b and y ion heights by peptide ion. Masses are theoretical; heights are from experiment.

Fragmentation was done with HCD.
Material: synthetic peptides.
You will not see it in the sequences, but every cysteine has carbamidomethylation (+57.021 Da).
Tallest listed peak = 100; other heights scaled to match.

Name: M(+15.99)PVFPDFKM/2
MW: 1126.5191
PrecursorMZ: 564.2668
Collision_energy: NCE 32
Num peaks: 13
150.058 19 y1
245.095 42 b2
278.153 52 y2
344.164 63 b3
425.222 49 y3
491.232 56 b4
540.249 14 y4
637.301 100 y5
703.312 30 b6
784.370 55 y6
850.380 14 b7
883.438 22 y7
980.491 26 y8

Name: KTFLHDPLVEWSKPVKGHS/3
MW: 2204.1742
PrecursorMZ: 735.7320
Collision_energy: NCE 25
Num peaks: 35
230.150 10 b2
243.109 15 y2
300.130 15 y3
376.724 10 y7^2
377.218 5 b3
420.240 10 y8^2
428.225 10 y4
476.766 20 b8^2
490.302 20 b4
513.280 30 y9^2
526.300 25 b9^2
577.801 20 y10^2
590.822 30 b10^2
624.346 100 y6
627.361 25 b5
683.861 30 b11^2
727.377 30 b12^2
732.404 60 y13^2
742.388 45 b6
752.441 20 y7
789.917 35 y14^2
791.425 25 b13^2
839.473 30 y8
858.447 65 y15^2
889.485 5 b15^2
914.989 15 y16^2
952.525 10 b8
953.533 15 b16^2
982.044 10 b17^2
988.523 30 y17^2
1025.553 15 y9
1039.047 30 y18^2
1051.594 15 b9
1154.595 10 y10
1180.636 25 b10

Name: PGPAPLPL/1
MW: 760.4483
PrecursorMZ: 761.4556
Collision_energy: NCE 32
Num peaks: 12
155.081 12 b2
229.155 93 y2
252.134 21 b3
323.171 100 b4
342.239 3 y3
420.224 28 b5
439.292 28 y4
510.329 2 y5
533.308 74 b6
607.381 14 y6
630.361 4 b7
664.403 5 y7

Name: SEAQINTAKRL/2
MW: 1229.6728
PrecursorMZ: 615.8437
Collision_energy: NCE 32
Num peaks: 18
217.082 71 b2
288.119 24 b3
288.203 11 y2
351.716 2 y6^2
408.259 6 y7^2
416.178 30 b4
416.298 7 y3
472.288 13 y8^2
487.335 14 y4
507.806 53 y9^2
529.262 7 b5
550.296 6 b10^2
572.328 9 y10^2
588.383 21 y5
702.426 100 y6
815.510 76 y7
943.568 29 y8
1014.605 33 y9

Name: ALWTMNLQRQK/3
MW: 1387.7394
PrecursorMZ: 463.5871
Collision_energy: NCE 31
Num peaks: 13
147.113 8 y1
185.128 20 b2
393.733 9 y6^2
431.272 8 y3
459.253 26 y7^2
509.777 65 y8^2
559.331 19 y4
602.816 100 y9^2
659.358 6 y10^2
672.415 12 y5
786.458 31 y6
917.499 30 y7
1018.546 18 y8

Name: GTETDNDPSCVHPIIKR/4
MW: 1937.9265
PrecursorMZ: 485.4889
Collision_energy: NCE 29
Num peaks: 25
159.076 11 b2
175.119 7 y1
288.119 2 b3
313.721 11 y5^2
382.250 6 y6^2
389.167 3 b4
402.897 35 y10^3
416.298 4 y3
431.785 2 y7^2
441.240 2 y11^3
479.254 2 y12^3
504.194 3 b5
511.800 16 y8^2
529.382 2 y4
555.316 37 y9^2
603.842 100 y10^2
618.237 3 b6
626.435 28 y5
661.356 6 y11^2
718.377 4 y12^2
733.263 3 b7
763.494 12 y6
775.891 3 y13^2
862.562 3 y7
1022.593 1 y8

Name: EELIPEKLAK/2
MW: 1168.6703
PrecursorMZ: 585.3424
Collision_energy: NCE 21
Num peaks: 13
147.113 1 y1
259.092 16 b2
372.177 35 b3
399.758 1 y7^2
456.300 12 y8^2
459.329 2 y4
485.261 20 b4
520.821 2 y9^2
685.424 100 y6
711.356 1 b6
798.508 14 y7
911.592 11 y8
1023.572 5 b9